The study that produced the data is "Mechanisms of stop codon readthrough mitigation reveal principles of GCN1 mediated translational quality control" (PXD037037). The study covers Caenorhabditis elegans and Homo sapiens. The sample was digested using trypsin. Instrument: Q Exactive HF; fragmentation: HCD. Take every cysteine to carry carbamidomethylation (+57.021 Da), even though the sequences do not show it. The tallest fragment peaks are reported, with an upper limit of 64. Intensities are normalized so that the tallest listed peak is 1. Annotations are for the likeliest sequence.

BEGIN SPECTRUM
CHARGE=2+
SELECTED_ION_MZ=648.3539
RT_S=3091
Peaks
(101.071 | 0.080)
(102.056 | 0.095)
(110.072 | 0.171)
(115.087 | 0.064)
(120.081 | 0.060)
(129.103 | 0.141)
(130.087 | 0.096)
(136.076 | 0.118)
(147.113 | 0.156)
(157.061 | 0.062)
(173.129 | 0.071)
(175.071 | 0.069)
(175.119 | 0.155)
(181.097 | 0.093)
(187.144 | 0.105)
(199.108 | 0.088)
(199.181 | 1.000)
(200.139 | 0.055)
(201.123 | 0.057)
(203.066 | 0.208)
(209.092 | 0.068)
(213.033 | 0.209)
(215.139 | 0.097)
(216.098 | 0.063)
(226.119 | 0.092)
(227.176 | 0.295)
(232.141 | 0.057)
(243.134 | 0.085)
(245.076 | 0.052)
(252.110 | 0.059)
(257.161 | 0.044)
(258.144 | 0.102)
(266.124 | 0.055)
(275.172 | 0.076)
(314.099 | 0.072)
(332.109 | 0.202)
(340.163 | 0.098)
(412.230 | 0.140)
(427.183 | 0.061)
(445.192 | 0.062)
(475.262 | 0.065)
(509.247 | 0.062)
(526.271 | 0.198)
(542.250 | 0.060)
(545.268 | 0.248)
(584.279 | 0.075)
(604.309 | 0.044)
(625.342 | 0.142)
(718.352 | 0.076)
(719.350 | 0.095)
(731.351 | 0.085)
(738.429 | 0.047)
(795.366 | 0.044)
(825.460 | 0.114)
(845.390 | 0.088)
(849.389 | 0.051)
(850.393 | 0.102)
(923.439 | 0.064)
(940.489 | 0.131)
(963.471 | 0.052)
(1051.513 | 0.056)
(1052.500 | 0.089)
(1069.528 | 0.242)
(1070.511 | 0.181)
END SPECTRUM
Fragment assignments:
101.071 → imm(Q)
102.056 → imm(E)
110.072 → imm(H)
129.103 → y1-H2O+
130.087 → y1-NH3+
147.113 → y1+
173.129 → int SI-CO
199.181 → a2+
201.123 → int SI
215.139 → int IE-CO
227.176 → b2+
243.134 → int IE
245.076 → int ED
252.110 → int NH
257.161 → y2-H2O+
258.144 → y2-NH3+
266.124 → int HQ
275.172 → y2+
412.230 → y3+
509.247 → y4-NH3+
526.271 → y4+
625.342 → y5+
738.429 → y6+
825.460 → y7+
940.489 → y8+
1051.513 → y9-H2O+
1052.500 → y9-NH3+
1069.528 → y9+
Call: LIEDSIVNHQK
Probability correct: 0.99
PTMs: none
Formula: C56H94N16O19
Share of listed intensity explained: 54%
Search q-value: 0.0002
Probably co-isolated: SDELMNEATQR (2+), giving y1+ 175.119, b2+ 203.066, b3+ 332.109, b4+ 445.192, y4+ 475.262, y5+ 604.309, y6+ 718.352, y7+ 849.389